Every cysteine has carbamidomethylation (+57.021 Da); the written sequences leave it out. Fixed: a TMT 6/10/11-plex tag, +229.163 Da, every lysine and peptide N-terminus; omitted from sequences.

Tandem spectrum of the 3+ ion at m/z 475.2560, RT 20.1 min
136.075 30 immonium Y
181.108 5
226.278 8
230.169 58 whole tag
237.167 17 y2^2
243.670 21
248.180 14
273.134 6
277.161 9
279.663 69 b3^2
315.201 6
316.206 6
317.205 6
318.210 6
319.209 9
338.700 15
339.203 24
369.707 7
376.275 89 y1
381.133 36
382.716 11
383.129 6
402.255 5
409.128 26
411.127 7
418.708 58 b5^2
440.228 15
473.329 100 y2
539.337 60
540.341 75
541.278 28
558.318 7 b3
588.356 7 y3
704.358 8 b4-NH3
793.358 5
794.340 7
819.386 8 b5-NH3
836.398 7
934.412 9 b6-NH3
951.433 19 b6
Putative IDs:
1. RGDYDDPK (prob. 0.99)
PTMs: only the fixed ones
Formula: C56[13C]8H100N14[15N]2O20
Monoisotopic mass: 1422.7509 Da
Mass error: -3.3 ppm
Matched intensity: 53%
Cleavages seen: 4 of 7
Protein: General transcription factor 3C polypeptide 1 (GTF3C1, Q12789)
Species: Homo sapiens

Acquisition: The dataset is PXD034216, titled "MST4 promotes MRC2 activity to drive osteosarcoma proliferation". The sample analysed here came from Homo sapiens. Sample details: strain: SaOS-2; material: osteosarcoma cells; tmt mix: MST4 overexpression and empty vector control, three replicates each. The proteins underwent trypsin digestion. Instrument used: Orbitrap Fusion. Fragmentation used: HCD.